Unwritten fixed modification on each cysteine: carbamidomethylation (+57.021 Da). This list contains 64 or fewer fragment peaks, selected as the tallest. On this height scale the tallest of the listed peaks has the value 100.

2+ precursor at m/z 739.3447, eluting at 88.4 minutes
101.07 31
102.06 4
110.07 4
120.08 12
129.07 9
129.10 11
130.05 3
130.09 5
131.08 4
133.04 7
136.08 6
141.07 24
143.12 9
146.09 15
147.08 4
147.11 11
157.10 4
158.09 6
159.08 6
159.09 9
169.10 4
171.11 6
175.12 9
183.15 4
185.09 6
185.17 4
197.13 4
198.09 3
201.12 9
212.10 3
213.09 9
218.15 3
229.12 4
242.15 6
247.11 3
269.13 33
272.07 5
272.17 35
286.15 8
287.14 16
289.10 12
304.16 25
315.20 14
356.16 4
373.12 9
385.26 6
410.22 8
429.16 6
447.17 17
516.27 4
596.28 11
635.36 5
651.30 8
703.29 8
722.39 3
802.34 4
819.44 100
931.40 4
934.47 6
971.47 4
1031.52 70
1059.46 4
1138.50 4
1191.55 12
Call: GTQCPN[Deamidated]PSSYIPR - 0.99
PTMs: deamidation on N6
Elemental formula: C62H96N18O22S
Calculated monoisotopic mass: 1476.6667 Da
Cleavages seen: 10 of 12
Precursor neutral mass: 1476.675 Da
Residues whose order the peaks leave open: G1-T2, S9-Y10
What each peak is: 101.07 Imm-Q, 131.08 a2, 133.04 Imm-C(cam), 136.08 Imm-Y, 141.07 b2-H2O, 157.10 int PS-CO, 158.09 y1-NH3, 159.08 b2, 175.12 y1, 185.09 int PS, 213.09 int PN[Deamidated], 269.13 b3-H2O, 272.17 y2, 287.14 b3, 289.10 int QC, 373.12 int CPN[Deamidated], 385.26 y3, 410.22 y7 2+, 429.16 b4-H2O, 447.17 b4, 596.28 y10 2+, 635.36 y5, 651.30 y11-H2O 2+, 722.39 y6, 819.44 y7, 934.47 y8, 1031.52 y9, 1191.55 y10

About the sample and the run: Species of origin: Homo sapiens. Conditions of this sample: method: Q Exactive, LC-MS/MS. Protease used: trypsin. Fragmented using HCD.